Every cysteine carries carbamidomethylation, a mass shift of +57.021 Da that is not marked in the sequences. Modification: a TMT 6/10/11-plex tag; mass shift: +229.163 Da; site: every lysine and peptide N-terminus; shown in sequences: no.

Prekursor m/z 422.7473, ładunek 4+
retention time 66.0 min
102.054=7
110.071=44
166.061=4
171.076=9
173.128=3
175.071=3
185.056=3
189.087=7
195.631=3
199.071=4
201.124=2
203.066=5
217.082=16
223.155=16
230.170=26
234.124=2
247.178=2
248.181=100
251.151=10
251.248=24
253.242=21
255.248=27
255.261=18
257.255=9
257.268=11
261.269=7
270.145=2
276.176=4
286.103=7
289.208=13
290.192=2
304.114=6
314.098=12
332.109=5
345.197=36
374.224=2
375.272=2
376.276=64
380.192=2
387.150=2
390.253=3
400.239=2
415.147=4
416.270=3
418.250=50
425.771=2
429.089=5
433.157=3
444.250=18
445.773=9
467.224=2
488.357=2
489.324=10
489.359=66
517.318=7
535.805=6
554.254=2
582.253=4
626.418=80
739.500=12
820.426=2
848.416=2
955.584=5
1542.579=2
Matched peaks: 102.054 imm E | 110.071 imm H | 173.128 int(VT-CO) | 175.071 int(DS-CO) | 185.056 int(DS-H2O) | 189.087 int(TD-CO) | 199.071 int(TD-H2O) | 201.124 int(VT) | 203.066 int(DS) | 217.082 int(TD) | 223.155 int(IH-CO) | 230.170 cleaved tag | 251.151 int(IH) | 286.103 int(TDS-H2O) | 304.114 int(TDS) | 314.098 int(DSE-H2O) | 332.109 int(DSE) | 376.276 y1 | 380.192 int(EIH) | 390.253 a2 | 400.239 b2-H2O | 418.250 b2 | 425.771 y5-H2O(2+) | 433.157 int(TDSE) | 467.224 int(SEIH) | 489.324 a3 | 489.359 y2 | 517.318 b3 | 535.805 y7(2+) | 626.418 y3 | 739.500 y4 | 820.426 b6 | 955.584 y6
Candidates: {"TSVTDSEIHIK": "99%"}
Modifications: only the fixed ones
Theoretical neutral mass: 1686.9558 Da
Precursor mass error: +2.5 ppm
Backbone bonds with an ion: 9 of 10
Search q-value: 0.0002
Protein's organism: Cyprinodon variegatus
Precursor neutral mass: 1686.960 Da
Residues whose order the peaks leave open: T1-S2

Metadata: Organism: Cyprinodon variegatus. Sample details: run type: fraction series; material: liver; sex: male; TMT mix: 5 ethinyl estradiol 100 ng/L pools and 5 solvent control (DMSO) pools; time: 7 days exposure. Protein digestion was performed with trypsin. Instrument = LTQ Orbitrap Elite.